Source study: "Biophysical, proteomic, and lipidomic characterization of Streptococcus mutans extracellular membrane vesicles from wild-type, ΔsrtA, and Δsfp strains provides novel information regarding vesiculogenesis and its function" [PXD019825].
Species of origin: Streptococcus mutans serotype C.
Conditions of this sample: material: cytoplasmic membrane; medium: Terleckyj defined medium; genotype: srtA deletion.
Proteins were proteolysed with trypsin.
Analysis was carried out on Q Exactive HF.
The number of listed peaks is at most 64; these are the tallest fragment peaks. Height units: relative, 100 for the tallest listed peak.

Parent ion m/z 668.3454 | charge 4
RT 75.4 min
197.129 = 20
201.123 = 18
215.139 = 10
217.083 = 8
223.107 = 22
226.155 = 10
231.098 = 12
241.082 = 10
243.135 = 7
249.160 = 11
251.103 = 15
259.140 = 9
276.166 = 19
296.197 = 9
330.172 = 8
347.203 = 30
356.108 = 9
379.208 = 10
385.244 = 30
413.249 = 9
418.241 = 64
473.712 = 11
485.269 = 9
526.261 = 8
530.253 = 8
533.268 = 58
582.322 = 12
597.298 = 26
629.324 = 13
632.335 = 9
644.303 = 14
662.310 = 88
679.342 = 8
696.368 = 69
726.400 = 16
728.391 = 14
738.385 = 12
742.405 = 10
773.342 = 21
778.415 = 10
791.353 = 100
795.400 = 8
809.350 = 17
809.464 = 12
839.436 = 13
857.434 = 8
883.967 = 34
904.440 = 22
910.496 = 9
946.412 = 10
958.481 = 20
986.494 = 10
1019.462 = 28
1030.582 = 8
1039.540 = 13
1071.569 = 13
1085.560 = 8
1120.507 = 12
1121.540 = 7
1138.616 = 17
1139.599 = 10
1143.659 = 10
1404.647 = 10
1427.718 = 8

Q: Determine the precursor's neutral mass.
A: Mass (neutral) 2669.352 Da, computed as (m/z − 1.00728) × 4.

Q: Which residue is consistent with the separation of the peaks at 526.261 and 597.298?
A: Taking the difference yields 71.037, in agreement with alanine (A), residue mass 71.037.

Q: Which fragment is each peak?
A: {"IT-H2O internal": 197.13, "VT internal": 201.12, "IT internal": 215.14, "TD internal": 217.08, "PK internal": 226.16, "TE internal": 231.10, "IE internal": 243.14, "y2-NH3": 259.14, "y2": 276.17, "y3": 347.20, "b4-H2O": 379.21, "AVIT internal": 385.24, "VKGQ internal": 413.25, "y4": 418.24, "b5": 526.26, "y5": 533.27, "PKGEAV internal": 582.32, "b6": 597.30, "y6-H2O": 644.30, "y6": 662.31, "b7-NH3": 679.34, "b7": 696.37, "b14++": 726.40, "y7-H2O": 773.34, "y7": 791.35, "b17++": 883.97, "y8": 904.44, "b9": 910.50, "y9": 1019.46, "b10": 1039.54, "y10": 1120.51, "b11": 1138.62, "y13": 1404.65}

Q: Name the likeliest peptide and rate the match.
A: NPKGEAVITEVKGQVTDIEEDAATR
How sure: 99%
Runners-up: none close